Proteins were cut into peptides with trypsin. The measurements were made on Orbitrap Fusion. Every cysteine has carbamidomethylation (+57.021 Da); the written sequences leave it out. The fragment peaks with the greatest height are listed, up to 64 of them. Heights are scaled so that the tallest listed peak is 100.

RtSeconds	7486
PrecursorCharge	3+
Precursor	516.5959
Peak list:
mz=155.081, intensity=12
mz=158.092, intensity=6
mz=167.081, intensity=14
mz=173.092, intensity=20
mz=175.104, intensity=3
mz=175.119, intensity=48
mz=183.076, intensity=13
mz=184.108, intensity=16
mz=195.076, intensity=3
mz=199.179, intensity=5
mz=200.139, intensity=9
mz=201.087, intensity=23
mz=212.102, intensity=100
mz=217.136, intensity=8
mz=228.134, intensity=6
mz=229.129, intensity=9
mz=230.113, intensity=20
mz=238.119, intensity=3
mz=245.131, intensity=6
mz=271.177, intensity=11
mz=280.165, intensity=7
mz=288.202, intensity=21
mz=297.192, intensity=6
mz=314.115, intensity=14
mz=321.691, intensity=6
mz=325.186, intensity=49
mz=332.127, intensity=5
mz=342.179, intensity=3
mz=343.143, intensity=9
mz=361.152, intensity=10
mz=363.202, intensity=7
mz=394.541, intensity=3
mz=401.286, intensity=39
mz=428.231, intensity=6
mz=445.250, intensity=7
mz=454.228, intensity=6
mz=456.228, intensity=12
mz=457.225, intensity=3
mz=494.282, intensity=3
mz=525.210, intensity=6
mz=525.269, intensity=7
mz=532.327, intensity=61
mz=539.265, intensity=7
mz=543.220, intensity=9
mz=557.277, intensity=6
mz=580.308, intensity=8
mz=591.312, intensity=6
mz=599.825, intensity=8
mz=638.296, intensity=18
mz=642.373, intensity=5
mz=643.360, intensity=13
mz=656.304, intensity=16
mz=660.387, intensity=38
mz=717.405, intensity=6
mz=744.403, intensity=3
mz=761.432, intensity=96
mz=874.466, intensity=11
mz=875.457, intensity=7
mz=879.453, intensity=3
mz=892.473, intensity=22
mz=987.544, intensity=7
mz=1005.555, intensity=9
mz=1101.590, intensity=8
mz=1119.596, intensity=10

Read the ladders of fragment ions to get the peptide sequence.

Precursor m/z 516.5959, charge 3+, neutral mass 1546.766 Da.

y-ion series, C-terminus onward, starting at 19.018 (water plus a proton):
y1 175.119: +156.101 = R
y2 288.202: +113.083 = L/I
y3 401.286: +113.084 = L/I
y4 532.327: +131.041 = M
y5 660.387: +128.060 = Q
y6 761.432: +101.045 = T
y7 892.473: +131.041 = M
y8 1005.555: +113.082 = L/I
y9 1119.596: +114.041 = N
How far from the last y ion to MH+? 428.18 = a stretch that the mass alone does not identify

b ions in order from the N-terminus, measured from a proton (1.007):
b2 201.087: +200.080 = possibly A + E (order not shown)
b3 332.127: +131.040 = M
b5 543.220: +211.093 = possibly N + P (order not shown)
b6 656.304: +113.084 = L/I

From b 332.127, y 1119.596 and the neutral mass: 97.06 = P

What the steps support is {200.080}MPNLMTQMLLR; they leave the rest open. Mass does not tell L from I, so L stands for either.

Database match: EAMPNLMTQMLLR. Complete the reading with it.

200.080 Da is EA, whose residues add up to 200.080.
Whole peptide: calculated 1546.767 Da, measured 1546.766.

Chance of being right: 99%
Peak identities:
  158.092 y1-NH3
  173.092 a2
  175.119 y1
  183.076 b2-H2O
  184.108 int. PN-CO
  200.139 int. NL-CO
  201.087 b2
  212.102 int. PN
  217.136 int. LM-CO
  228.134 int. NL
  230.113 int. TQ
  245.131 int. LM
  271.177 y2-NH3
  288.202 y2
  314.115 b3-H2O
  325.186 int. PNL
  332.127 b3
  343.143 int. MPN
  361.152 int. MTQ
  401.286 y3
  456.228 int. MPNL
  525.210 b5-H2O
  532.327 y4
  543.220 b5
  557.277 int. PNLMT
  599.825 y10-H2O++
  638.296 b6-H2O
  643.360 y5-NH3
  656.304 b6
  660.387 y5
  744.403 y6-NH3
  761.432 y6
  874.466 y7-H2O
  892.473 y7
  987.544 y8-H2O
  1005.555 y8
  1101.590 y9-H2O
  1119.596 y9